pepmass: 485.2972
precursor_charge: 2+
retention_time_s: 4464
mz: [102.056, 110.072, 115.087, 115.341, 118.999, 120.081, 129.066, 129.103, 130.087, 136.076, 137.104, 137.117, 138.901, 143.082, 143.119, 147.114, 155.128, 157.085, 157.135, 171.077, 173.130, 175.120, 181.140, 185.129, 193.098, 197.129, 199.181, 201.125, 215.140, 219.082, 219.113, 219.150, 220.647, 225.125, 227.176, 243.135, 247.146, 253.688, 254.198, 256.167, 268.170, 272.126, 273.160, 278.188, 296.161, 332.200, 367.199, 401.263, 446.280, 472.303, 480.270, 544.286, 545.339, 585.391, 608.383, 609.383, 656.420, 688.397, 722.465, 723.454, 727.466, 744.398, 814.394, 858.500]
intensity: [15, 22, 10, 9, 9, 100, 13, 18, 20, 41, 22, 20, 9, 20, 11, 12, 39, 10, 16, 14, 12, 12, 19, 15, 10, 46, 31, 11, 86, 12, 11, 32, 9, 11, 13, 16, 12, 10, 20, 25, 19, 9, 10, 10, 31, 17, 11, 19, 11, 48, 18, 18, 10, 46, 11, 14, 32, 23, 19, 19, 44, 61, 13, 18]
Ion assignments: imm(F) = 120.081 | a2+ = 215.140 | y4+ = 472.303 | y5+ = 585.391 | y7+ = 727.466 | y1+ = 155.128 | y6+ = 656.420 | b3-H2O+ = 296.161 | int LAA = 256.167 | y2+ = 254.198 | y1-H2O+ = 137.117 | y3+ = 401.263 | int IAF = 332.200 | b2+ = 243.135 | a1+ = 102.056 | b4-H2O+ = 367.199 | b2-H2O+ = 225.125
ID: ELAAIAFVK[+8.0142]
Match probability: 0.99
Not ruled out: none close
Precursor error: +1.3 ppm; Cleavages seen: 7 of 8; Order taken from the database: E1-L2

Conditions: Material from Homo sapiens was analysed. Cleaved with trypsin. Fragment spectra were generated by HCD and measured on Q Exactive.